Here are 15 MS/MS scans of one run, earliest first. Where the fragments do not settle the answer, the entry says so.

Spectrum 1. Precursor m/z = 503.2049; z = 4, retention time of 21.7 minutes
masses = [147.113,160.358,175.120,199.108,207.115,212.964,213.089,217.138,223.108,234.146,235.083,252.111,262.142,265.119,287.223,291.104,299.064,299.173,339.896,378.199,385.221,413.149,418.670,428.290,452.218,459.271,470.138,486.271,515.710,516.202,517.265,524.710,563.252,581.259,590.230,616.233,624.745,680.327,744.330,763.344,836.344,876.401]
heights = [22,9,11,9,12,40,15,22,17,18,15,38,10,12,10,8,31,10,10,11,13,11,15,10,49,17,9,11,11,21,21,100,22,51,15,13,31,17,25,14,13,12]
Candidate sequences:
1. NHGESSHSPDMSYEAM(+15.99)SK, 99%
Formula: C80H120N24O33S2
Source protein: sn-1-specific diacylglycerol lipase ABHD11 (ABHD11, Q3SZ73)
Location: 92-109
Residues whose order the peaks leave open: N1-H2, G3-S8, P9-D10, A15-M16
Assigned peaks: {"y1": 147.113, "PD internal": 213.089, "y2": 234.146, "b2-NH3": 235.083, "b2": 252.111, "b8++": 418.670, "y4": 452.218, "b10-H2O++": 515.710, "b10-NH3++": 516.202, "y5-CH4SO": 517.265, "b10++": 524.710, "y5-H2O": 563.252, "y5": 581.259, "b11++": 590.230, "b12-H2O++": 624.745, "y6-CH4SO": 680.327, "y6": 744.330, "b8": 836.344}

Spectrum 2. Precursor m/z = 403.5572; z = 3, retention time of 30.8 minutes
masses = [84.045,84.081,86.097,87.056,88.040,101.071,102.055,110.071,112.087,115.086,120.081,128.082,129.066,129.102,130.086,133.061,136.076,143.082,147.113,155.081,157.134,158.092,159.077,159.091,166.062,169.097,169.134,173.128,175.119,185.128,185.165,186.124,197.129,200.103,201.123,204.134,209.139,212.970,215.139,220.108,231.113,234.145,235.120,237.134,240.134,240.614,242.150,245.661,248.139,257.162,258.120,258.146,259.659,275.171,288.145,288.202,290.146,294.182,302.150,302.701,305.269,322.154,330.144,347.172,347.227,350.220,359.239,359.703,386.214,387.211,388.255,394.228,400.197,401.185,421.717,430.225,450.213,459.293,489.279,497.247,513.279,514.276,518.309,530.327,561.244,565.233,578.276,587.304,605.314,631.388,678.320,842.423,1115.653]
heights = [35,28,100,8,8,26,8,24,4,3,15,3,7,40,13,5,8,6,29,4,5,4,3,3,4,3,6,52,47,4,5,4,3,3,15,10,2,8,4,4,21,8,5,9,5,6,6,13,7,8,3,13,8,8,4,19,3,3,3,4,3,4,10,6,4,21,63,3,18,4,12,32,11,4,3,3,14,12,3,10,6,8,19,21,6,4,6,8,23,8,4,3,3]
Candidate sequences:
1. LVHPALQQM(+15.99)R, 99%
Formula: C52H89N17O14S
Source protein: Amine oxidase (AOC1, Q3MHQ1)
Location: 552-561
Residues whose order the peaks leave open: L1-H3, P4-A5
Assigned peaks: {"imm Q-NH3": 84.045, "imm L/I": 86.097, "imm Q": 101.071, "imm H": 110.071, "imm R-NH3": 112.087, "y1-NH3": 158.092, "y1": 175.119, "a2": 185.165, "b5++": 259.659, "y2": 322.154, "b3": 350.220, "y3-CH4SO": 386.214, "y7-NH3++": 421.717, "y7++": 430.225, "y3": 450.213, "y4-CH4SO": 514.276, "b5": 518.309, "y4-NH3": 561.244, "y4": 578.276, "b6": 631.388, "y7-NH3": 842.423}

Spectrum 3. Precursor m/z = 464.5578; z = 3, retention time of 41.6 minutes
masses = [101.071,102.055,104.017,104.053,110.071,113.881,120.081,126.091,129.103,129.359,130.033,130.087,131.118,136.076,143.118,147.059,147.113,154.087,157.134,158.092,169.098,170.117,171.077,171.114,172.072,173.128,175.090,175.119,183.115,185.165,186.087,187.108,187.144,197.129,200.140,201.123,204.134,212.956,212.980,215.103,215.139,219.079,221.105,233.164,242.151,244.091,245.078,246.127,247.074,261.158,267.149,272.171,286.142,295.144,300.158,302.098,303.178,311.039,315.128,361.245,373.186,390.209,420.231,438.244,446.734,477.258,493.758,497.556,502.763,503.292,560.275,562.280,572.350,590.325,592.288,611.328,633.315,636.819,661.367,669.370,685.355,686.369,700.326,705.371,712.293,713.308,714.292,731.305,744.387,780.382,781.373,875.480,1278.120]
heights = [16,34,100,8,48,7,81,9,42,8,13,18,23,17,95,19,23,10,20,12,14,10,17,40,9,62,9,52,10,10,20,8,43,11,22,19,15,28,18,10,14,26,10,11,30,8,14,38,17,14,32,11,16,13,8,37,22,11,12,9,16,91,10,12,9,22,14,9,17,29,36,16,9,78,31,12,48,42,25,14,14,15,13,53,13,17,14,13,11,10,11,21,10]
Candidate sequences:
1. AVDMANEASLSGAR, 99%
Formula: C55H94N18O22S
Source protein: sn-1-specific diacylglycerol lipase ABHD11 (ABHD11, Q3SZ73)
Location: 174-187
Residues whose order the peaks leave open: A1-V2, M4-E7, G12-A13
Assigned peaks: {"imm E": 102.055, "imm M": 104.053, "a2": 143.118, "y1-NH3": 158.092, "b2": 171.114, "y1": 175.119, "b3": 286.142, "y3": 303.178, "ANE internal": 315.128, "y4-NH3": 373.186, "y4": 390.209, "y5": 503.292, "y6": 590.325, "y7": 661.367, "b7": 731.305}
Likely also present: C(+71.04)VDEGLLDC(+71.04)KR [z=3] - y3 477.258, y4 592.288, y5 705.371, y7 875.480

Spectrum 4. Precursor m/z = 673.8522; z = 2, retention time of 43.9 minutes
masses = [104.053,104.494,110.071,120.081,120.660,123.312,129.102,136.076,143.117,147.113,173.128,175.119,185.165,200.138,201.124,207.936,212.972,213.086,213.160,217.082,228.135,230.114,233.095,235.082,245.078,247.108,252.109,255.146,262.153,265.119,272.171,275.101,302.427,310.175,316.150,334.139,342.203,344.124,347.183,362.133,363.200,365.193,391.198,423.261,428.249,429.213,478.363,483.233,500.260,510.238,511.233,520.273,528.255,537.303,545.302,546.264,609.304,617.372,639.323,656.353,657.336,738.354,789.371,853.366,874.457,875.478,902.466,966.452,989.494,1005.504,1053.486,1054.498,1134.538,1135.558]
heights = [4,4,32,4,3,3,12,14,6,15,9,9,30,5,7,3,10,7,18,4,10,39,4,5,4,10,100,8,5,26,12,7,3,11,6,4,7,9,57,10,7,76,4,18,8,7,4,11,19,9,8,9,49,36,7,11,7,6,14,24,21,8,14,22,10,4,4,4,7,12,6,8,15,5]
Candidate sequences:
1. VLEMEQTQQLK, 90%
Formula: C57H99N15O20S
Source protein: Dysbindin (DTNBP1, Q2HJA5)
Location: 181-191
Residues whose order the peaks leave open: V1-L2, E5-L10
Assigned peaks: {"imm M": 104.053, "y1-H2O": 129.102, "y1": 147.113, "a2": 185.165, "b2": 213.160, "b3": 342.203, "y7": 874.457, "y8": 1005.504, "y9": 1134.538}
Likely also present: EYSLDEVM(+15.99)TSR [z=2] - y1 175.119, y2 262.153, y3 363.200, y5 609.304, y7 853.366, y8 966.452, y9 1053.486

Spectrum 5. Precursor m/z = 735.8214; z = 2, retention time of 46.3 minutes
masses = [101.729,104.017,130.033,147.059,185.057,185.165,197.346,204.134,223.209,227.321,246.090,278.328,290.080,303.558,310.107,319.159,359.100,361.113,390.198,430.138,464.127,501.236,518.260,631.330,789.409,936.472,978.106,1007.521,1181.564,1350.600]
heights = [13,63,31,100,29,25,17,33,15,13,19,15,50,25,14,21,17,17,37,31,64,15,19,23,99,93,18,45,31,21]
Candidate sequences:
1. C(+71.04)DC(+71.04)AFGTLQADGK, 99%
Formula: C60H95N17O22S2
Source protein: Low-density lipoprotein receptor-related protein 2 (LRP2, F1N6H1)
Location: 2364-2376
Residues whose order the peaks leave open: C1-D2, G6-L8, G12-K13
Assigned peaks: {"a1": 147.059, "y2": 204.134, "C(+71.04)A internal": 246.090, "b2": 290.080, "y3": 319.159, "y4": 390.198, "b3": 464.127, "y5-NH3": 501.236, "y5": 518.260, "y8": 789.409, "y9": 936.472, "y10": 1007.521, "y11": 1181.564}

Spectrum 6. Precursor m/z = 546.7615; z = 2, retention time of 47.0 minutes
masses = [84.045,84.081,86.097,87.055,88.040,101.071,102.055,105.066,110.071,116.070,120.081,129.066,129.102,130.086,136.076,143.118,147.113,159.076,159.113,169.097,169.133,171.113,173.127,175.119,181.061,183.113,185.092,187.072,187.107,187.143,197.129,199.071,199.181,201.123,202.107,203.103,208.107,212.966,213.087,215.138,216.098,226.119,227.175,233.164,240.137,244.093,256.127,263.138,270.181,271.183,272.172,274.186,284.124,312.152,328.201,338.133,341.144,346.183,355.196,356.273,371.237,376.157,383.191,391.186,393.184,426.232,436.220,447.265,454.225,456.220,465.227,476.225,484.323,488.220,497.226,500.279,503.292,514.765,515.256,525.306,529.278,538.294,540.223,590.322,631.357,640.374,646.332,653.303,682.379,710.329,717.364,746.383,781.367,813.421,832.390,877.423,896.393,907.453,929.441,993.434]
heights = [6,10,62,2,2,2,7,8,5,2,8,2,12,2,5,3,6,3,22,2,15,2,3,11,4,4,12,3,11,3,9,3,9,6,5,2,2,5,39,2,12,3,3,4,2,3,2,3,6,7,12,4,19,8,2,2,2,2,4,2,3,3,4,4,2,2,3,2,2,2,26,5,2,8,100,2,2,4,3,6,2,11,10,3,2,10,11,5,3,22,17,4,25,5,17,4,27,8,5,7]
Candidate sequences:
1. SQMDM(+15.99)LVPR, 90%
Formula: C44H77N13O15S2
Source protein: Mitofusin 2 (MFN2, A0AAF6DM48)
Location: 528-536
Residues whose order the peaks leave open: S1-Q2
Assigned peaks: {"imm Q-NH3": 84.045, "imm L/I": 86.097, "imm D": 88.040, "imm Q": 101.071, "y1": 175.119, "b2-NH3": 199.071, "b2": 216.098, "y2": 272.172, "y3": 371.237, "y4": 484.323, "parent-CH4SO++": 514.765, "y5": 631.357, "y6": 746.383, "y7-CH4SO": 813.421, "y7": 877.423}

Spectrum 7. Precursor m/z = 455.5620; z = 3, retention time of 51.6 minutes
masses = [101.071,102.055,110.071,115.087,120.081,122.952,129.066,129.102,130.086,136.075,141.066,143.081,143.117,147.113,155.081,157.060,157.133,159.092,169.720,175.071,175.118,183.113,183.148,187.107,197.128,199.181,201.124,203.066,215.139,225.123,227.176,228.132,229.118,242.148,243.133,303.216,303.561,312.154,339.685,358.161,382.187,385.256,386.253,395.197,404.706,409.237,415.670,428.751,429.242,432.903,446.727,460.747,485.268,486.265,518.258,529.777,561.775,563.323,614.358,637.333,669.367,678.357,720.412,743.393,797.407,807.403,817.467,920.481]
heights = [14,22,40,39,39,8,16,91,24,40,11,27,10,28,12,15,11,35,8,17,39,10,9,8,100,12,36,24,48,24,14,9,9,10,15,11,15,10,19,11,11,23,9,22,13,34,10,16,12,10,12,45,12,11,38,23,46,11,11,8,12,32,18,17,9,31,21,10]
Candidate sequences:
1. ELSDLEDLM(+15.99)KR, 99%
Formula: C56H97N15O22S
Source protein: Glyoxalase domain-containing protein 4 (GLOD4, A0AAF6DM94)
Location: 210-220
Residues whose order the peaks leave open: E1-L2, D7-M9
Assigned peaks: {"a1": 102.055, "y1": 175.118, "a2": 215.139, "b2-H2O": 225.123, "b2": 243.133, "y2": 303.216, "b3-H2O": 312.154, "y5++": 339.685, "DLE internal": 358.161, "y6-H2O++": 395.197, "y7++": 460.747, "y8++": 518.258, "y9-CH4SO++": 529.777, "y9++": 561.775, "y5-CH4SO": 614.358, "y5": 678.357, "y6": 807.403, "y7": 920.481}

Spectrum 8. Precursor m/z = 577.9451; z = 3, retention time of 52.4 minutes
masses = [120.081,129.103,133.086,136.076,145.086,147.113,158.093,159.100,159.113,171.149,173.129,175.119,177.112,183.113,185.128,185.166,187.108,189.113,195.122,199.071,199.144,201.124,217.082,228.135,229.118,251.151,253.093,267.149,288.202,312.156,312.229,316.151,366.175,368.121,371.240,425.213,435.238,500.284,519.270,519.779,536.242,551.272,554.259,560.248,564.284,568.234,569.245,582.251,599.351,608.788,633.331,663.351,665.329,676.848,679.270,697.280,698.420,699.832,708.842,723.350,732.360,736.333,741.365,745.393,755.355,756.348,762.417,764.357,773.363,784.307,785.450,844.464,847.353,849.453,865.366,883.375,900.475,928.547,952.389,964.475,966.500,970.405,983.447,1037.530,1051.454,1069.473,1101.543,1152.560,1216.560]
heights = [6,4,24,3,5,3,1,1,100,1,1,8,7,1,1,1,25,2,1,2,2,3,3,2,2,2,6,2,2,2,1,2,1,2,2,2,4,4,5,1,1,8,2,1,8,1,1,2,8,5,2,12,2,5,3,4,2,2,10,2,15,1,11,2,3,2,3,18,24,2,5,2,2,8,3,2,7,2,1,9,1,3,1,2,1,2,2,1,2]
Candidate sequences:
1. SVESLDHDSVVEM(+15.99)IR, 99%
Formula: C71H118N20O28S
Source protein: Na(+)/H(+) exchange regulatory cofactor NHE-RF3 (PDZK1, Q3T0X8)
Location: 294-308
Residues whose order the peaks leave open: S1-V2
Assigned peaks: {"y1-NH3": 158.093, "a2": 159.113, "VV-CO internal": 171.149, "SL-CO internal": 173.129, "y1": 175.119, "SL-H2O internal": 183.113, "b2": 187.108, "ES-H2O internal": 199.071, "VV internal": 199.144, "SL internal": 201.124, "ES internal": 217.082, "VE internal": 229.118, "DH internal": 253.093, "y2": 288.202, "b3": 316.151, "LDH internal": 366.175, "DHD internal": 368.121, "y3-CH4SO": 371.240, "y3": 435.238, "y4-CH4SO": 500.284, "y9-CH4SO++": 519.270, "y9++": 551.272, "y4": 564.284, "y5-CH4SO": 599.351, "y10++": 608.788, "y11-CH4SO++": 633.331, "y5": 663.351, "y11++": 665.329, "y12-CH4SO++": 676.848, "y6-CH4SO": 698.420, "y12-H2O++": 699.832, "y12++": 708.842, "y13-CH4SO++": 741.365, "y6-NH3": 745.393, "y6": 762.417, "y13-H2O++": 764.357, "y13++": 773.363, "y7-CH4SO": 785.450, "y7": 849.453, "b8-H2O": 865.366, "b8": 883.375, "y8-CH4SO": 900.475, "b9-H2O": 952.389, "y8": 964.475, "b9": 970.405, "y9-CH4SO": 1037.530, "b10-H2O": 1051.454, "b10": 1069.473, "y9": 1101.543, "y10-CH4SO": 1152.560, "y10": 1216.560}

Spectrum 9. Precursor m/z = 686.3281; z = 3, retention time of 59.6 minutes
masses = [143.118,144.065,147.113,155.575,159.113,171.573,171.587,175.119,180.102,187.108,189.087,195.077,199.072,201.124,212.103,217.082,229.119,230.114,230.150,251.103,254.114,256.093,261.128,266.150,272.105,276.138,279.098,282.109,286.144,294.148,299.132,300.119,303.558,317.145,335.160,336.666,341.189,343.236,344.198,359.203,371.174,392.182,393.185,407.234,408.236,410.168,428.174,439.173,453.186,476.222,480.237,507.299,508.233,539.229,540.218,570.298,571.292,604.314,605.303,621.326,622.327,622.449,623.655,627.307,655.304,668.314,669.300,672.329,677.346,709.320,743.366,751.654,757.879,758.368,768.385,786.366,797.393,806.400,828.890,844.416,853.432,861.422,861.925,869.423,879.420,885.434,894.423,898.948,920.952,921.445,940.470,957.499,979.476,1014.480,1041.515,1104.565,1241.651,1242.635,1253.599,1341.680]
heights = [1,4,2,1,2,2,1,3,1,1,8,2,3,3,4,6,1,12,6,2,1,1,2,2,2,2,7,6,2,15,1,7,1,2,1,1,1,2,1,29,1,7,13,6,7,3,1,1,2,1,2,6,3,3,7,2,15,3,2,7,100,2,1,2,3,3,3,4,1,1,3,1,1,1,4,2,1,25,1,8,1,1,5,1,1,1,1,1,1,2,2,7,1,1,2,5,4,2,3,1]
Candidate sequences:
1. DTTQPC(+71.04)VHFLTATPDPSR, 99%
Formula: C88H137N25O30S
Source protein: Secernin-2 (SCRN2, F1N3R0)
Location: 296-313
Residues whose order the peaks leave open: D1-T2, T3-Q4, C6-V7, P14-D15, P16-S17
Assigned peaks: {"y1": 175.119, "a2": 189.087, "b2-H2O": 199.072, "b2": 217.082, "y5++": 286.144, "b3-H2O": 300.119, "y6++": 336.666, "y3-H2O": 341.189, "y3": 359.203, "PC(+71.04)V internal": 371.174, "b4-H2O": 428.174, "PC(+71.04)VH internal": 508.233, "y11++": 621.326, "y6-NH3": 655.304, "y6": 672.329, "y7": 743.366, "y13++": 757.879, "PC(+71.04)VHFL internal": 768.385, "y14-H2O++": 797.393, "y14++": 806.400, "y8": 844.416, "y15-H2O++": 861.422, "y15-NH3++": 861.925, "y16++": 920.952, "y9-NH3": 940.470, "y9": 957.499, "y10": 1104.565}

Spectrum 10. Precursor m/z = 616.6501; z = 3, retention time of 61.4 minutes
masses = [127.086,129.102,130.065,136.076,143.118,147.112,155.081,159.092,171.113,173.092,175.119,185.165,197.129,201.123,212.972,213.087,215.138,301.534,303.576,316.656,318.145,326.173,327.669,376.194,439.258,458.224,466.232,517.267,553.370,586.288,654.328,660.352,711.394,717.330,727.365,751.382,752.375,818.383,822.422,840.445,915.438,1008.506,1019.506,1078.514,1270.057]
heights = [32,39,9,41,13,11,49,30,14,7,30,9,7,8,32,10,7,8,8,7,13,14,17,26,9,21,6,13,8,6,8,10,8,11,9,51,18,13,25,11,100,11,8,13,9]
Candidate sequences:
1. (+42.01)-SGSKPDILWAPHQVDR, 90%
Formula: C82H126N24O25
Source protein: GATOR2 complex protein MIOS (MIOS, E1B899)
Location: 2-17
Residues whose order the peaks leave open: S1-I7, Q13-D15
Assigned peaks: {"imm W": 159.092, "y1": 175.119, "PDI internal": 326.173, "y5++": 327.669, "y6++": 376.194, "PDIL internal": 439.258, "y4": 517.267, "y5": 654.328, "b7": 727.365, "y6": 751.382, "y7": 822.422, "b8": 840.445, "y8": 1008.506}

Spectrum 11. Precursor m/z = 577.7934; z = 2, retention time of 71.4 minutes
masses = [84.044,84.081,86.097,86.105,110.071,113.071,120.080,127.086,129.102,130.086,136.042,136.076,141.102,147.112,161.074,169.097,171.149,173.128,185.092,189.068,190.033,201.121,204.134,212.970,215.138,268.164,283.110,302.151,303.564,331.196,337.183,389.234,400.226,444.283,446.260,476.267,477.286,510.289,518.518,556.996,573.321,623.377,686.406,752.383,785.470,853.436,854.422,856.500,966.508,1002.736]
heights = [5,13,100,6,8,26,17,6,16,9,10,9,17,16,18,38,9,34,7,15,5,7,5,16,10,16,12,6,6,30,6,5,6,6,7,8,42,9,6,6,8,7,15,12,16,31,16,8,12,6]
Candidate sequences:
1. GMITFESLEK, 99%
Formula: C51H83N11O17S
Source protein: Plasminogen receptor with a C-terminal lysine (PLGRKT, F6Q722)
Location: 141-150
Residues whose order the peaks leave open: G1-M2, F5-E6, L8-E9
Assigned peaks: {"imm E-H2O": 84.044, "imm K-NH3": 84.081, "imm L/I": 86.097, "imm F": 120.080, "y1-H2O": 129.102, "y1-NH3": 130.086, "y1": 147.112, "a2": 161.074, "b2": 189.068, "b3": 302.151, "y3": 389.234, "y4": 476.267, "y6": 752.383, "y7": 853.436, "y8": 966.508}
Likely also present: SIPAVLEIPSK [z=2] - b2 201.121, y3 331.196, y5 573.321, y6 686.406, y7 785.470

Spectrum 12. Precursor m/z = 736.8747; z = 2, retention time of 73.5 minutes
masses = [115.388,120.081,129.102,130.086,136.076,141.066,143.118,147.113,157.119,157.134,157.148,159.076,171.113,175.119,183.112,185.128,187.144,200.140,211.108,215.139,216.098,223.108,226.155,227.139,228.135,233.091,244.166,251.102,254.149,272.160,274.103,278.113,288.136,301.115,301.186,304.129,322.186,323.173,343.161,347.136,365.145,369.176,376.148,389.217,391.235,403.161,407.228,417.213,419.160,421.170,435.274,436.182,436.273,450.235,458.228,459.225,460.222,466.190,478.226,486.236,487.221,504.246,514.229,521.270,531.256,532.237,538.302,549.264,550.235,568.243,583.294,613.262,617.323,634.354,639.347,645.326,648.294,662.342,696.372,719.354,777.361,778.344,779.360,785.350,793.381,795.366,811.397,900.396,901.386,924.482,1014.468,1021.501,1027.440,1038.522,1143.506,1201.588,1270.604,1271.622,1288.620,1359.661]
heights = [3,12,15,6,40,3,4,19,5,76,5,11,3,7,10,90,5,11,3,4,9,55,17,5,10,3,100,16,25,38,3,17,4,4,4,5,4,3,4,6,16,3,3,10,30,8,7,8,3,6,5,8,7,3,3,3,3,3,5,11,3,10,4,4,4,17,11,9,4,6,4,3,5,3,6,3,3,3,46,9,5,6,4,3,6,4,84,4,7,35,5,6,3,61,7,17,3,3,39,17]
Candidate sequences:
1. IASYNIDGTFFPK, 99%
Formula: C70H101N15O20
Source protein: Carboxylic ester hydrolase (CES3, F1MI11)
Location: 313-325
Residues whose order the peaks leave open: none
Assigned peaks: {"imm F": 120.081, "y1-H2O": 129.102, "y1-NH3": 130.086, "imm Y": 136.076, "AS-H2O internal": 141.066, "y1": 147.113, "a2": 157.134, "AS internal": 159.076, "b2": 185.128, "NI-CO internal": 200.140, "SY-CO internal": 223.108, "y2-H2O": 226.155, "y2-NH3": 227.139, "NI internal": 228.135, "SY-H2O internal": 233.091, "y2": 244.166, "SY internal": 251.102, "b3-H2O": 254.149, "b3": 272.160, "DGT internal": 274.103, "YN internal": 278.113, "NID internal": 343.161, "SYN-H2O internal": 347.136, "SYN internal": 365.145, "y3": 391.235, "b4-H2O": 417.213, "DGTF internal": 421.170, "ASYN internal": 436.182, "SYNI internal": 478.226, "y4-NH3": 521.270, "b5-H2O": 531.256, "b5-NH3": 532.237, "y4": 538.302, "b5": 549.264, "y5": 639.347, "b6-NH3": 645.326, "y6": 696.372, "y7-H2O": 793.381, "y7": 811.397, "y8": 924.482, "y9-NH3": 1021.501, "y9": 1038.522, "y10": 1201.588, "y11-H2O": 1270.604, "y11": 1288.620, "y12": 1359.661}

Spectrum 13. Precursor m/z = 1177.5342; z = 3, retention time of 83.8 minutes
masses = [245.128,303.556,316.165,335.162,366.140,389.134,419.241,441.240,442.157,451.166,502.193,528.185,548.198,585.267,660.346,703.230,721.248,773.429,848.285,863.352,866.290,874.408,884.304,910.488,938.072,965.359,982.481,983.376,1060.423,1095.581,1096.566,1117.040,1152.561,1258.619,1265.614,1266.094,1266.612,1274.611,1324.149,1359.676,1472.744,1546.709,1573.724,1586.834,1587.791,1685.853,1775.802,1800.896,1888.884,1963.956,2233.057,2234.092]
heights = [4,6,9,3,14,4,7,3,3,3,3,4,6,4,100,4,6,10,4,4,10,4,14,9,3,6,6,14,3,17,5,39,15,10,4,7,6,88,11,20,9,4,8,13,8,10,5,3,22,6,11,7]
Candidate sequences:
1. DGSC(+71.04)SAEYVPFAPGDYDVNITYGGAHIPGSPFR, 99%
Formula: C158H224N40O51S
Source protein: Filamin B (FLNB, E1BKX7)
Location: 1380-1412
Residues whose order the peaks leave open: D1-E7, P10-F11, P13-D15, G23-A25, P28-S30, P31-R33
Assigned peaks: {"y4-NH3++": 245.128, "PFA internal": 316.165, "y3": 419.241, "PGDYD internal": 548.198, "PFAPGD internal": 585.267, "y6": 660.346, "b7-H2O": 703.230, "b7": 721.248, "y7": 773.429, "b8-H2O": 866.290, "b8": 884.304, "y8": 910.488, "b9-H2O": 965.359, "y18++": 982.481, "b9": 983.376, "y11": 1095.581, "y21++": 1117.040, "y22++": 1152.561, "y12": 1258.619, "y24-H2O++": 1265.614, "y24-NH3++": 1266.094, "y24++": 1274.611, "y25++": 1324.149, "y13": 1359.676, "y14": 1472.744, "y15": 1586.834, "y16": 1685.853, "y17": 1800.896, "y18": 1963.956, "y21": 2233.057}

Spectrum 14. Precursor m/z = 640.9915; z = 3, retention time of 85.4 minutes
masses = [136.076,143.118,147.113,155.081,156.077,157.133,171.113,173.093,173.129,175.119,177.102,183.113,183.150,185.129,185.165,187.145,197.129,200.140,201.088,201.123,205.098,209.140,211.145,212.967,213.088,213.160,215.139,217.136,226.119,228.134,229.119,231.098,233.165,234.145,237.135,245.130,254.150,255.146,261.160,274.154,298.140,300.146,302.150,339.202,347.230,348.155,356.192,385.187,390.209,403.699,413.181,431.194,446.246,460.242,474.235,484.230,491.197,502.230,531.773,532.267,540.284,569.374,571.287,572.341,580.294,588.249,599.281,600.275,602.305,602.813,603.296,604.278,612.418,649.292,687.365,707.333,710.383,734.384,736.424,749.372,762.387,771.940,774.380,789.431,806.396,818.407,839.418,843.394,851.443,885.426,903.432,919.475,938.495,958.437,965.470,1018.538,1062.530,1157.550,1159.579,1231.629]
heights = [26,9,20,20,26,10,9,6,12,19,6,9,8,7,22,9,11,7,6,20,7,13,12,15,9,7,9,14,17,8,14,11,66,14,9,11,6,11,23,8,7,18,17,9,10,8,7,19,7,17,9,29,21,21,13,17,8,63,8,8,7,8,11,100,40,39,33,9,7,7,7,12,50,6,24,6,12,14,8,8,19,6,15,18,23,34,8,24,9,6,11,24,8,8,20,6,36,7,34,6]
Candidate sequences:
1. FLPGFEAPPFMDPQLSK, 99%
Formula: C92H133N19O24S
Source protein: 4-hydroxyphenylpyruvate dioxygenase (HPD, Q5EA20)
Location: 156-172
Residues whose order the peaks leave open: F1-L2, P3-A7, P13-Q14
Assigned peaks: {"y1": 147.113, "a2": 233.165, "y2": 234.145, "b2": 261.160, "EAP internal": 298.140, "PGF internal": 302.150, "PQL internal": 339.202, "y3": 347.230, "FEA internal": 348.155, "PGFE internal": 431.194, "y8-H2O++": 474.235, "PFMD internal": 491.197, "PGFEA internal": 502.230, "y9++": 531.773, "y10-H2O++": 571.287, "y5": 572.341, "y10++": 580.294, "PPFMD internal": 588.249, "PGFEAP internal": 599.281, "y6": 687.365, "a7": 734.384, "b7": 762.387, "y7": 818.407, "y8": 965.470, "y9": 1062.530, "y10": 1159.579}

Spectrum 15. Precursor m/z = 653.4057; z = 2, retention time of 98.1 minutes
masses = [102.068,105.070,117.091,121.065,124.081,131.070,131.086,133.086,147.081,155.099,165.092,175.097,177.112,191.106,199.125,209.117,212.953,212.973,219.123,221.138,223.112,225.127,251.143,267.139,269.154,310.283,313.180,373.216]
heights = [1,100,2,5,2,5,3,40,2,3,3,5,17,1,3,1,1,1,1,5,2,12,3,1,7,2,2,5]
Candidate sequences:
1. (-17.03)-QLKKQTVPKPR, 60%
Assigned peaks: {"b2": 225.127}

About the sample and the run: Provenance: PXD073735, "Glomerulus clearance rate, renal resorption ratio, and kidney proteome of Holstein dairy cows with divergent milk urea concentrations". Species of origin: Bos taurus. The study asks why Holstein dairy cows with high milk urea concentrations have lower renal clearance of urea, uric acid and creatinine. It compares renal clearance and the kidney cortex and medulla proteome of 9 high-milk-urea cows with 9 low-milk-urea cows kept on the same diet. Experimental condition: strain: German Holstein; material: kidney cortex and medulla; medium: total mixed ration, 15% crude protein. Enzymatic digestion was performed using trypsin. Measurements were performed with Q Exactive HF as the instrument.